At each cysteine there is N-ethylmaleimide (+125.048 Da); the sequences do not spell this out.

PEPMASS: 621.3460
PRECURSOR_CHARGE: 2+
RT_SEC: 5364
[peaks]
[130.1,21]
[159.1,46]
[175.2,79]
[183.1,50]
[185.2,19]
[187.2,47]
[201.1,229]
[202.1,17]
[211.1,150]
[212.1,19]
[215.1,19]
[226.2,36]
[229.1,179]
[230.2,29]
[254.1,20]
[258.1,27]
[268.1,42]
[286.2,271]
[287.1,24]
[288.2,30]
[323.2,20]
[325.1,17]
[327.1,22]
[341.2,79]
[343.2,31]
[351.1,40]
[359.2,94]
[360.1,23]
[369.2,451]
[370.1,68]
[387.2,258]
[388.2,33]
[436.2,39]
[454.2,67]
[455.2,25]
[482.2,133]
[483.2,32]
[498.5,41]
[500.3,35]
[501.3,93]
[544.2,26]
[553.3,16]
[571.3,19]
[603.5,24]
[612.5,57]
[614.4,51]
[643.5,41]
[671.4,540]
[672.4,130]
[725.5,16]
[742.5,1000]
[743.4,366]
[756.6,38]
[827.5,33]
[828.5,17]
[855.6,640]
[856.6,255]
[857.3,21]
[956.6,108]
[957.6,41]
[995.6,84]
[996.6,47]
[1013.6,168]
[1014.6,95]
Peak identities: {"175.2": "y1", "500.3": "y4", "855.6": "y7", "258.1": "b2", "387.2": "b3", "501.3": "b4", "614.4": "b5", "742.5": "b6", "482.2": "y4-H2O", "369.2": "b3-H2O", "725.5": "b6-NH3", "359.2": "a3", "612.5": "precursor-H2O²⁺", "388.2": "b3+i", "743.4": "b6+i", "856.6": "y7+i"}
Call: KEENIKDLPR
P(correct): 0.60
Observed mass: 1240.677 Da

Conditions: Species in the dataset: Homo sapiens and Mus musculus. Experimental condition: extract: in-gel tryptic digest. Protease: trypsin. Note that the data were acquired on Orbitrap Fusion Lumos with HCD fragmentation. The fragment scans are low resolution (about ±0.5 m/z).